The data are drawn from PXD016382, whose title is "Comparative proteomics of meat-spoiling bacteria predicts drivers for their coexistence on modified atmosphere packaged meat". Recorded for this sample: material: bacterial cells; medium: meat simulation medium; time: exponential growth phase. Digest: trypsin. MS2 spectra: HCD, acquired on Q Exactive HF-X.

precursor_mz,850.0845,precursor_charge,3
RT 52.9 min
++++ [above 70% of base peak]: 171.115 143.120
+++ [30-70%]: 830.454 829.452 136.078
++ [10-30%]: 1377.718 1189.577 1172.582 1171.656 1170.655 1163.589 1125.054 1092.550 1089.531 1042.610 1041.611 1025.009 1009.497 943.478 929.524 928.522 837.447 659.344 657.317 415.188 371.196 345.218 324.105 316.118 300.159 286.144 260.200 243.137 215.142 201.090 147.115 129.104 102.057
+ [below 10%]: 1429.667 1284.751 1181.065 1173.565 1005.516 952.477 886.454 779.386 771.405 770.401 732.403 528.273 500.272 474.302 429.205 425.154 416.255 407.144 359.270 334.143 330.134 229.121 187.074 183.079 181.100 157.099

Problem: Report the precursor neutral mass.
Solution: That works out to 2547.232 Da: (m/z − 1.00728) × 3.

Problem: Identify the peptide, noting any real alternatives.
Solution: AVEAEYNTLKEQYGDSFEDVLK
Est. probability: 99%

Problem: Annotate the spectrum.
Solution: 102.057 Imm-E, 129.104 y1-H2O, 136.078 Imm-Y, 143.120 a2, 147.115 y1, 171.115 b2, 183.079 internal EA-H2O, 201.090 internal EA, 215.142 internal TL, 229.121 internal VE, 260.200 y2, 300.159 b3, 330.134 internal EAE, 359.270 y3, 371.196 b4, 429.205 internal VEAE, 474.302 y4, 732.403 y6-H2O, 779.386 y13++, 837.447 y7, 886.454 y15++, 943.478 y16++, 952.477 y8, 1009.497 y9, 1025.009 y17++, 1089.531 y18++, 1125.054 y19++, 1181.065 y20-NH3++, 1189.577 y20++, 1429.667 y12
Likely co-fragmented peptide: VGEEIEIVGINEAPTK [z=2] - 157.099 b2, 286.144 b3, 345.218 y3, 415.188 b4, 416.255 y4, 528.273 b5, 657.317 b6, 659.344 y6, 770.401 b7, 829.452 y8, 928.522 y9, 1041.611 y10, 1170.655 y11